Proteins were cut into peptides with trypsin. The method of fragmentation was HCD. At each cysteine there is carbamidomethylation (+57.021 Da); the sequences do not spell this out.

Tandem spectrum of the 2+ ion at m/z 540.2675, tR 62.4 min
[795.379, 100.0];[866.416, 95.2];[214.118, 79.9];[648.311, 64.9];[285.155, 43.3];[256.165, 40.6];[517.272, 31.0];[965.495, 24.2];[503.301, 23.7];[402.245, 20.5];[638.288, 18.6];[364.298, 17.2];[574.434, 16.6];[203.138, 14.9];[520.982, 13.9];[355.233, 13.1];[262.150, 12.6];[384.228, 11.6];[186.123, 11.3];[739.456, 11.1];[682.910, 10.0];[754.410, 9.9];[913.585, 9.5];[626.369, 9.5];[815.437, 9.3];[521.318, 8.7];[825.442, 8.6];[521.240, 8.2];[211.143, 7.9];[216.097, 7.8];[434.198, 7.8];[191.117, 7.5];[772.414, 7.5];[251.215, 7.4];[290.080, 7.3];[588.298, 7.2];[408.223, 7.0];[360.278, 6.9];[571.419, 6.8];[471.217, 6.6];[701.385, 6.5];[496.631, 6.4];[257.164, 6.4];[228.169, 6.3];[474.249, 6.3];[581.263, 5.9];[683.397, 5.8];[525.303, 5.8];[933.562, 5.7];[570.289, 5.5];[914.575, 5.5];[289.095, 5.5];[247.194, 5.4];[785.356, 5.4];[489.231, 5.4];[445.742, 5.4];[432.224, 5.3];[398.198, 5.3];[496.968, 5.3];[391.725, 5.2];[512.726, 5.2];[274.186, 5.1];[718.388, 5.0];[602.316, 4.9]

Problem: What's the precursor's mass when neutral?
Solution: Computed: 1078.520 Da. Method: (m/z − 1.00728) × 2.

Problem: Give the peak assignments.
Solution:
186.12 a2
214.12 b2
274.19 y2
285.16 b3
398.20 y6^2
402.25 y3
432.22 b4
517.27 y4
648.31 y5
795.38 y6
866.42 y7

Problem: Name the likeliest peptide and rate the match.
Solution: [Carbamyl]-AVAFMDQVR
Certainty: firm, 99%